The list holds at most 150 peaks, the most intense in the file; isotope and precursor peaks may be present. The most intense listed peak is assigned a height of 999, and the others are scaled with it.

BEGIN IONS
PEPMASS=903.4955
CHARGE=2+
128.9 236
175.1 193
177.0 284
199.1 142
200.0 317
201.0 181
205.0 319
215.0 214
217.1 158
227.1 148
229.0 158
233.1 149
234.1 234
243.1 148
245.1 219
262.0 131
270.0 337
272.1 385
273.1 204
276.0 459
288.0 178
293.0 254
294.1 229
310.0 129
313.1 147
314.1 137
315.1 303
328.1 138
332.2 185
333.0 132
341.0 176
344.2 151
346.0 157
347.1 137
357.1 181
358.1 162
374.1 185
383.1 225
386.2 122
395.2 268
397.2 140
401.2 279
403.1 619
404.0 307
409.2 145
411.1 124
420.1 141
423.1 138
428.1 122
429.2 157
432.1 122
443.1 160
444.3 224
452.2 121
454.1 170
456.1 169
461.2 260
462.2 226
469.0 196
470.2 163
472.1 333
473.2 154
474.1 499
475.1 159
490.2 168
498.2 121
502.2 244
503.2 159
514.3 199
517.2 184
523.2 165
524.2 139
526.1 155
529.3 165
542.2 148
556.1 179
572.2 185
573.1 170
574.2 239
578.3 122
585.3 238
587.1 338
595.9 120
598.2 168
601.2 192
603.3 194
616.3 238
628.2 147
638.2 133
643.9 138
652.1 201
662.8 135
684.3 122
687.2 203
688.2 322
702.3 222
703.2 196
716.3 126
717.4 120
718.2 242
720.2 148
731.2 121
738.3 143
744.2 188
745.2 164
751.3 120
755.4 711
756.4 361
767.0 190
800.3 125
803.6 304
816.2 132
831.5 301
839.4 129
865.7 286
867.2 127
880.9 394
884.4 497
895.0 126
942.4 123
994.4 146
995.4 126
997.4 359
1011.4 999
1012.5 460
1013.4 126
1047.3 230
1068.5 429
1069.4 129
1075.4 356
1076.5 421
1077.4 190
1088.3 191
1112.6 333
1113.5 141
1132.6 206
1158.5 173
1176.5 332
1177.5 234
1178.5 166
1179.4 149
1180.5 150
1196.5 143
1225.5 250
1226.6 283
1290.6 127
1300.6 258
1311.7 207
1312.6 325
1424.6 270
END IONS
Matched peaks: 374.1 -> y3 +NIK | 461.2 -> y4 +S | 574.2 -> y5 +L | 831.5 -> y8 +SGI | 1075.4 -> y10 +PM[Oxidation] | 1176.5 -> y11 +T | 205.0 -> b2 +GF | 276.0 -> b3 +A | 517.2 -> b5 +QL | 731.2 -> b7 +LT | 243.1 -> y2-17 | 357.1 -> y3-17 | 443.1 -> y4-18 | 1158.5 -> y11-18 | 177.0 -> a2 | 1177.5 -> y11 13C
Sequences that fit:
- GFAQLLTPM[Oxidation]SGILSNIK: 99%
Mods: oxidation on M9
Error: +0.4 ppm
Backbone bonds with an ion: 9 of 16
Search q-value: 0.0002
Measured neutral mass: 1804.976 Da
Residues the ladder does not order: G1-F2, Q4-L5, P8-M9, S10-I12, N15-K17

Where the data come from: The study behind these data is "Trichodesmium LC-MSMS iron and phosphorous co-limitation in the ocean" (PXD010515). The specimen is from Trichodesmium erythraeum IMS101. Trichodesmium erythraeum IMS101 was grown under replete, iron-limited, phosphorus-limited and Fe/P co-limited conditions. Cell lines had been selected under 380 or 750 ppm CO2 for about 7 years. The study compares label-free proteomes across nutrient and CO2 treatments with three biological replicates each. Sample conditions: strain: IMS101. Protease used: trypsin. Measured on Orbitrap Fusion. The fragment scans are low resolution (about ±0.5 m/z).